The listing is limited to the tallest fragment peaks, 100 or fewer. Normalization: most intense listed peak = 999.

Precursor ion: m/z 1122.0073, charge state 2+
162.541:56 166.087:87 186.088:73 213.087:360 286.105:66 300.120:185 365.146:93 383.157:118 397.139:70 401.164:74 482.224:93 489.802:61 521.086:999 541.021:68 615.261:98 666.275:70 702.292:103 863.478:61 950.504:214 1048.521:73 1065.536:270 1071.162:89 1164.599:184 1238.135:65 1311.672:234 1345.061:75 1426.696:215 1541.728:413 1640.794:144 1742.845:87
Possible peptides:
  SDPDSTVDDFVDSTRGVGQVF (0.99)
Monoisotopic mass: 2242.0026 Da
Precursor mass error: -1.1 ppm
Bond coverage: 10 of 20
Protein: Serine/threonine-protein phosphatase (CELE_T16G12.7, K8FE09)
Position in protein: 222-242
Protein's organism: Caenorhabditis elegans
Peak identities: 166.087 (y1); 186.088 (int(GQ)); 213.087 (int(DP)); 300.120 (b3); 397.139 (b4-H2O); 401.164 (int(PDST)); 615.261 (int(PDSTVD)); 702.292 (b7); 863.478 (y8); 950.504 (y9); 1065.536 (y10); 1164.599 (y11); 1311.672 (y12); 1426.696 (y13); 1541.728 (y14); 1640.794 (y15)

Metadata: Species sampled: Caenorhabditis elegans. The sample: strain: syp-4::ha(ie29); gfp::cosa-1(meIs8); genotype: HA-tagged SYP-4, GFP-tagged COSA-1; material: meiotic nuclei from germline; time: young adult (48 hours after L1); medium: peptone-enriched nematode growth medium with E. coli OP50; treatment: bait: anti-HA antibody (SYP-4::HA); extract: anti-HA immunoprecipitation, in-gel digestion. Enzyme: chymotrypsin.